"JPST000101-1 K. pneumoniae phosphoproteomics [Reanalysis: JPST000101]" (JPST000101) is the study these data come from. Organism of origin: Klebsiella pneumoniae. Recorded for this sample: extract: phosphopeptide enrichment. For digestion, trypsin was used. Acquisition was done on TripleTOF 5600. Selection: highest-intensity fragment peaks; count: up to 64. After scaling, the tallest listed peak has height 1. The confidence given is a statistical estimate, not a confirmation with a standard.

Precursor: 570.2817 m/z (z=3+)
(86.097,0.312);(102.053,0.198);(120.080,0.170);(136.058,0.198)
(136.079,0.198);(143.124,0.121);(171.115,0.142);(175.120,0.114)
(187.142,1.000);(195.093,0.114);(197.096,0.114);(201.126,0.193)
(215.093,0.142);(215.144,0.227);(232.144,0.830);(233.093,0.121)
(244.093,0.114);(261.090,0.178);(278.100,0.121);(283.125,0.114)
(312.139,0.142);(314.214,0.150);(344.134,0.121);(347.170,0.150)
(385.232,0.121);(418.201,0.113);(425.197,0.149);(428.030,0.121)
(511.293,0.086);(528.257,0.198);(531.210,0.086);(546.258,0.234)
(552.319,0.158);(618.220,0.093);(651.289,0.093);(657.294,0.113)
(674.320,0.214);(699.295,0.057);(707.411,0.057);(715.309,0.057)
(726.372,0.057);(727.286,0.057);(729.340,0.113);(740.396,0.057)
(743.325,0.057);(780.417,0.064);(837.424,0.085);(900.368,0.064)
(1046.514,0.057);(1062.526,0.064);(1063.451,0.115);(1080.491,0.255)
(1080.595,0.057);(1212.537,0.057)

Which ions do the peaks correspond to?
y1 (175.120) | y2 (232.144) | y3 (347.170) | y4 (418.201) | y5 (546.258) | y6 (674.320) | y9 (1080.491) | y5-H2O (528.257) | y6-NH3 (657.294) | y9-NH3 (1063.451) | b7-H2O (740.396) | a2 (187.142) | internal VA (171.115) | internal EN (244.093) | internal ME (261.090) | imm(L/I) (86.097) | imm(Y) (136.079)

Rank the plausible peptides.
* TLVALMENYQQADGR - near certain

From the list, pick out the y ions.
y1, y2, y3, y4, y5, y6 and y9.

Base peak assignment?
Ion a2 is the peak at m/z 187.142: the first 2 residues (TL), charge 1+, minus CO.

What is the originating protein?
Serine--tRNA ligase (serS, A6T6Z0), residues 398 to 412.